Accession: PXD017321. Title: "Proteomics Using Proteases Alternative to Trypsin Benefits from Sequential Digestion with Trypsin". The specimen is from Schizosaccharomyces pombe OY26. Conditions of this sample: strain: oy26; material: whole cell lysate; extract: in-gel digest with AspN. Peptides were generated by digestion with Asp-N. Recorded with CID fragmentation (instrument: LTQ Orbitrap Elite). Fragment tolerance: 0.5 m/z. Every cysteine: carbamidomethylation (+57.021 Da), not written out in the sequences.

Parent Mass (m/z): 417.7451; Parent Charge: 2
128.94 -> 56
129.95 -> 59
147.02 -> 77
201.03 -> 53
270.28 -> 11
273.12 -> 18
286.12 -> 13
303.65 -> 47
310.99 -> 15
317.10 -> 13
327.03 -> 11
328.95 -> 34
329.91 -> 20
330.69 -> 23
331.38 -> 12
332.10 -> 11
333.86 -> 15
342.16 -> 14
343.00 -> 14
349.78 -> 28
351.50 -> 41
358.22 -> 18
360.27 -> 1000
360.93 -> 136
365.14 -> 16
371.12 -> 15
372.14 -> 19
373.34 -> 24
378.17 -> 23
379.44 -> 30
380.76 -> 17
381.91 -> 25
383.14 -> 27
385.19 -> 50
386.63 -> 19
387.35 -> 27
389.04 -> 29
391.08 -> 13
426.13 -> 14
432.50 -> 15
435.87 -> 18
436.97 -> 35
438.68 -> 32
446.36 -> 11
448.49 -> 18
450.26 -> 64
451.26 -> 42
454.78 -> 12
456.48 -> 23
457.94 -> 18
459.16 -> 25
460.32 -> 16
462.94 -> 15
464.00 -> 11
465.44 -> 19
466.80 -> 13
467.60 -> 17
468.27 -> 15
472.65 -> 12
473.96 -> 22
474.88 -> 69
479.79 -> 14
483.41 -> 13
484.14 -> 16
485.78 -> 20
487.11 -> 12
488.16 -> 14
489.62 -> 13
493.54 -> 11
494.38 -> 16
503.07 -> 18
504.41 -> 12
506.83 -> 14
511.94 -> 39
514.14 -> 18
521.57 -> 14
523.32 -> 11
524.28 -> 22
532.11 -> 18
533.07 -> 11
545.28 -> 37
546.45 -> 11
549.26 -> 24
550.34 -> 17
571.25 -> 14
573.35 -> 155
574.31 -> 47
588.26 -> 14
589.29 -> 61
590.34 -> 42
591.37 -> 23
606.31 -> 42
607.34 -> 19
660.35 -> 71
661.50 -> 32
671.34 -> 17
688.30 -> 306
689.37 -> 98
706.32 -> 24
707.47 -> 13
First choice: DLRFGVK (confident, 99%)
Molecular formula: C38H63N11O10
Mass error: -0.3 ppm
Intensity explained: 45%
Bonds covered: 4 of 6
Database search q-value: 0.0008
Protein match: Pyruvate kinase (pyk1, Q10208)
Precursor neutral mass: 833.476 Da
Specificity: one end was not made by the enzyme
Labelled peaks:
147.02  y1
201.03  a2
360.27  y6^2+
385.19  b3
450.26  y4
606.31  y5
607.34  y5 13C
660.35  a6
688.30  b6
689.37  b6 13C